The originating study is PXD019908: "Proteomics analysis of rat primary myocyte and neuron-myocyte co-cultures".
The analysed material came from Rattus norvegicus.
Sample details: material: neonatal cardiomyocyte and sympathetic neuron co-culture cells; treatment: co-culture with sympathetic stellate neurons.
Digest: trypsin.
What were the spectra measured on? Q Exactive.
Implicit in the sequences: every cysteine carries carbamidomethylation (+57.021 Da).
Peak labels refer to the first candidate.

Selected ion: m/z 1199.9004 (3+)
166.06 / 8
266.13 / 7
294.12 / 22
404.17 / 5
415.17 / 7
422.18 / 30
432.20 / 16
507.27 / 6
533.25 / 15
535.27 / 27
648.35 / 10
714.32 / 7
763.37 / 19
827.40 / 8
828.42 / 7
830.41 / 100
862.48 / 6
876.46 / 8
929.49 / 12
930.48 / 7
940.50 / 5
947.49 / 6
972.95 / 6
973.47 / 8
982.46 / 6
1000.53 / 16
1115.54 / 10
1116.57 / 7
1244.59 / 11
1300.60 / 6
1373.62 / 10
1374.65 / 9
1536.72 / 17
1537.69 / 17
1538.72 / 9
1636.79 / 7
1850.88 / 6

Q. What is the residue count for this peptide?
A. It contains 31 residues.

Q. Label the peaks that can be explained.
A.
| m/z | ion |
|---|---|
| 432.20 | y3 |
| 533.25 | y4 |
| 830.41 | y7 |
| 929.49 | y8 |
| 1000.53 | y9 |
| 1115.54 | y10 |
| 1244.59 | y11 |
| 1373.62 | y12 |
| 1536.72 | y13 |
| 1850.88 | y16 |
| 166.06 | b1 |
| 294.12 | b2 |
| 422.18 | b3 |
| 535.27 | b4 |
| 648.35 | b5 |
| 763.37 | b6 |
| 876.46 | b7 |
| 947.49 | b8 |
| 415.17 | y3-NH3 |
| 404.17 | b3-H2O |
| 930.48 | b8-NH3 |
| 972.95 | b17-H2O++ |
| 973.47 | b17-NH3++ |
| 266.13 | a2 |
| 507.27 | a4 |

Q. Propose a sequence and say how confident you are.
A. [Formyl]-HQQLLDLAQDHFSSVSQVYEEDAVPSITPCR
Match confidence: probable, 90%